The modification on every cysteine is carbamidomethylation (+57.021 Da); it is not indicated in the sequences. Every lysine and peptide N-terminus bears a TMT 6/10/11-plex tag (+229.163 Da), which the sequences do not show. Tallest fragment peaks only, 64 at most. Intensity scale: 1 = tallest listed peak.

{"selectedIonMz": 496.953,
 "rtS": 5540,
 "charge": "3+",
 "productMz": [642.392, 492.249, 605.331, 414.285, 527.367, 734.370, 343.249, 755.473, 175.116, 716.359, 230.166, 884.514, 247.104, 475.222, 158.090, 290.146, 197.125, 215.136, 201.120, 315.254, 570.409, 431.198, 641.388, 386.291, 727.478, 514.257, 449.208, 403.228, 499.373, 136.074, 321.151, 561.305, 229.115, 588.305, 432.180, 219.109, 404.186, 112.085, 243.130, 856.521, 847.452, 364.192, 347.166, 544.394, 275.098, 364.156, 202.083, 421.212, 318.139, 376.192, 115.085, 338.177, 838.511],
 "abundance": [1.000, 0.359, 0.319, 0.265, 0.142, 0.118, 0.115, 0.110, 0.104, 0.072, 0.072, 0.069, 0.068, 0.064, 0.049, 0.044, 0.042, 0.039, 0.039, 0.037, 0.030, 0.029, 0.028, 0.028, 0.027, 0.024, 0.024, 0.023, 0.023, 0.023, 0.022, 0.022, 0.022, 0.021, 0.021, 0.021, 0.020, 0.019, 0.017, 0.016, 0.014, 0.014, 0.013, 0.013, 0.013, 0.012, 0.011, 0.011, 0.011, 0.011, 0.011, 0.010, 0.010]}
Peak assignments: 112.085 Imm-R-NH3 | 136.074 Imm-Y | 158.090 y1-NH3 | 175.116 y1 | 201.120 internal LD-CO | 215.136 internal LE-CO | 219.109 internal T[-18.0106]Y-CO | 229.115 internal LD | 230.166 intact tag | 243.130 internal LE | 247.104 internal T[-18.0106]Y | 315.254 a1 | 318.139 internal AT[-18.0106]Y | 321.151 y2-NH3 | 338.177 y2 | 343.249 b1 | 386.291 a2 | 404.186 y3-NH3 | 414.285 b2 | 421.212 y3 | 475.222 y4-NH3 | 492.249 y4 | 499.373 a3 | 527.367 b3 | 588.305 y5-NH3 | 605.331 y5 | 642.392 b4 | 716.359 y6-H2O | 727.478 a5 | 734.370 y6 | 755.473 b5 | 847.452 y7 | 856.521 a6 | 884.514 b6
Possible peptides:
  LALDLEIAT[-18.0106]YR (prob. 0.80)
  LALDIEIAT[-18.0106]YR (prob. 0.10)
Leucine and isoleucine cannot be told apart here.

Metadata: Source species: Mus musculus. Sample conditions: run type: fraction series; material: striatum; mixed conditions: vehicle + L-dopa and sitagliptin + L-dopa; fraction: fraction 07. Digestion was done with trypsin. MS instrument: Orbitrap Exploris 240 | fragmentation: HCD.